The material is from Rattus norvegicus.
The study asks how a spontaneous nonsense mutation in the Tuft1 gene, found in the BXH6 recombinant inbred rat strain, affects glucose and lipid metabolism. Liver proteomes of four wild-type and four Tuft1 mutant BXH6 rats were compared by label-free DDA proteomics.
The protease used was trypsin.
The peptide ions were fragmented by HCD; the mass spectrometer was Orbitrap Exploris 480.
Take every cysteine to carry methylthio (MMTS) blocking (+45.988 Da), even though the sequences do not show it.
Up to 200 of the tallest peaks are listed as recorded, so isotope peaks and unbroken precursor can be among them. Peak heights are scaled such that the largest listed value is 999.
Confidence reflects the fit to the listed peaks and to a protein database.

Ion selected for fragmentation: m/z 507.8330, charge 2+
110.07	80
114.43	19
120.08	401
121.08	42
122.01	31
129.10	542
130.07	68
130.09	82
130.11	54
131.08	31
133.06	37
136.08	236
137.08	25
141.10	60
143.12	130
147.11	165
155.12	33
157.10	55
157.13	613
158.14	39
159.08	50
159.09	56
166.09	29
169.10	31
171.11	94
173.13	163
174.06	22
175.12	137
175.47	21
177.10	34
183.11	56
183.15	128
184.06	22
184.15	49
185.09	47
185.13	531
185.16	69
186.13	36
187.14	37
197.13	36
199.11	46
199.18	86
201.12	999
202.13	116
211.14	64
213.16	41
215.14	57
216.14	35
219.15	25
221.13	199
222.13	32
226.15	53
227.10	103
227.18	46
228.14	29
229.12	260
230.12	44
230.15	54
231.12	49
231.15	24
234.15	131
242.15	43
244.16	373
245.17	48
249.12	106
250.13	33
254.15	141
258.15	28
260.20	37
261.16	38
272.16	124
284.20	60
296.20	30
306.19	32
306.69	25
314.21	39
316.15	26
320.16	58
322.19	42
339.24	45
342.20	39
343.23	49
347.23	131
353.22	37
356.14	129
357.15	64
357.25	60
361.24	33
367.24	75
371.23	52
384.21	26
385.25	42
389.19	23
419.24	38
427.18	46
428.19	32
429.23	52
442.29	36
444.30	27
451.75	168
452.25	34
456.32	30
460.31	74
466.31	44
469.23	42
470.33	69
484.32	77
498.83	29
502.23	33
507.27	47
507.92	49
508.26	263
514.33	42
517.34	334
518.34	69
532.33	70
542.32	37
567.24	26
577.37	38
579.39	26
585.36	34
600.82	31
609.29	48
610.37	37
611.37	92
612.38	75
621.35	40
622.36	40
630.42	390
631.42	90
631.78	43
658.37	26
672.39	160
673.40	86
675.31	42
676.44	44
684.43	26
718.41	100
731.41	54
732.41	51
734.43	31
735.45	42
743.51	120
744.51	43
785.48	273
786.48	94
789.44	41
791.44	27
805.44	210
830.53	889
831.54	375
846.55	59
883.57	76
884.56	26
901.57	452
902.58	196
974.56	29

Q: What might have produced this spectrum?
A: IASLLGLLSK, 99%

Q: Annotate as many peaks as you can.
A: 129.10 (y1-H2O+), 130.09 (y1-NH3+), 130.11 (y1-H2O+ M+1), 147.11 (y1+), 157.13 (a2+), 158.14 (a2+ M+1), 185.13 (b2+), 216.14 (y2-H2O+), 234.15 (y2+), 244.16 (a3+), 245.17 (a3+ M+1), 254.15 (b3-H2O+), 272.16 (b3+), 284.20 (internal-LLG), 296.20 (internal-SLL-H2O), 314.21 (internal-SLL), 347.23 (y3+), 357.25 (a4+), 367.24 (b4-H2O+), 371.23 (internal-SLLG), 385.25 (b4+), 442.29 (y9-H2O++), 460.31 (y4+), 498.83 (parent-H2O++), 517.34 (y5+), 518.34 (y5+ M+1), 630.42 (y6+), 631.42 (y6+ M+1), 743.51 (y7+), 744.51 (y7+ M+1), 830.53 (y8+), 831.54 (y8+ M+1), 883.57 (y9-H2O+), 901.57 (y9+), 902.58 (y9+ M+1)

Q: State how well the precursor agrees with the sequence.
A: Against the calculated m/z of 507.8315, the error is +2.9 ppm.

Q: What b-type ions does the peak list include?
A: b2, b3 and b4.

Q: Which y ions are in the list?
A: y1, y2, y3, y4, y5, y6, y7, y8 and y9.